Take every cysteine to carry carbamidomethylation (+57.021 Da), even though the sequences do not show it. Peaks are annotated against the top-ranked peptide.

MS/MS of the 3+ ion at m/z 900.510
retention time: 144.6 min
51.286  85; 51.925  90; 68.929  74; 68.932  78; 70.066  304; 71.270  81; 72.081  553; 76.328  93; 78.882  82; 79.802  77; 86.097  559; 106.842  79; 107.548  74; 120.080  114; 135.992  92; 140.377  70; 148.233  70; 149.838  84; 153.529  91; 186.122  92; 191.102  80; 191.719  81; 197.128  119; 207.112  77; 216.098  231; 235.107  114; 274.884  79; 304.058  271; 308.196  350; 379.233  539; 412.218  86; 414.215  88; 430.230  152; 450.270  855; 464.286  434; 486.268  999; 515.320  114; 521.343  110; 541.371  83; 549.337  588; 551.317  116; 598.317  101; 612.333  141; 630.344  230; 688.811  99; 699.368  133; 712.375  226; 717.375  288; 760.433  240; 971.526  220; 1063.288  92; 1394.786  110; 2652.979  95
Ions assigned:
  971.526 y9
  486.268 y9++
  760.433 y15++
  216.098 b2
  430.230 b4
  630.344 b6
  717.375 b7
  412.218 b4-H2O
  612.333 b6-H2O
  699.368 b7-H2O
  197.128 VP internal
  308.196 PPL internal
  379.233 PPLA internal
  450.270 PPLAA internal
  464.286 PPLGV internal
  549.337 PPLAAV internal
  70.066 P immonium
  72.081 V immonium
  86.097 L/I immonium
  120.080 F immonium
Candidate: SQLTSLSPPLGVPPLAAVPPFTTVGPR (low)

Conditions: In terms of species, the sample is from Cryptococcus neoformans VNI. Recorded for this sample: strain: clinical isolate 2807 (VNI); material: cytoplasmic protein extract of yeast cells; medium: minimal medium. Proteins were digested with trypsin. Instrument of acquisition: Q Exactive HF.